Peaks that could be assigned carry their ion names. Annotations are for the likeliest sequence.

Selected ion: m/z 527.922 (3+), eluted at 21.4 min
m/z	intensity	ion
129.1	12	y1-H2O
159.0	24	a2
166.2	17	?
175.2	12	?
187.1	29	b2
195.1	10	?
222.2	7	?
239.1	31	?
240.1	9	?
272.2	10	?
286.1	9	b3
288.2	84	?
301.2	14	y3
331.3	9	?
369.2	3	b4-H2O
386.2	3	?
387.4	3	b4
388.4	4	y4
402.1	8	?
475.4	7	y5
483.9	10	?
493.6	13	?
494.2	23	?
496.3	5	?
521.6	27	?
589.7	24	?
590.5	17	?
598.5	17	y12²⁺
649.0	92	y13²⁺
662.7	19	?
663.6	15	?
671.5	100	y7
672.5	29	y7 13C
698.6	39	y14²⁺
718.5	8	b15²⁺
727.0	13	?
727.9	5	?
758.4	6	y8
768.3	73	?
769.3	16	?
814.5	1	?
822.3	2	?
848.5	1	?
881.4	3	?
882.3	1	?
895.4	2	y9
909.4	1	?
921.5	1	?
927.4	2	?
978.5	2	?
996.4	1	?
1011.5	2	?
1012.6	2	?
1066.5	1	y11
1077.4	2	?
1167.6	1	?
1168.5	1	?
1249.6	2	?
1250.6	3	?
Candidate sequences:
- DAVTEGNHSPVSSPGK (prob. 0.99)
Modifications: none
Monoisotopic mass: 1580.7431 Da
Matched intensity: 45%
Organism: Mus musculus
Stretches of unproven order: D1-A2, G6-N7, P10-V11, P14-G15

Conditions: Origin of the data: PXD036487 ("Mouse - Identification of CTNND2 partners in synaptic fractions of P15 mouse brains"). Organism(s): Mus musculus. The proteins had been digested by trypsin. Fragmentation by HCD; spectra measured on Orbitrap Fusion. Fragment tolerance: 0.5 m/z.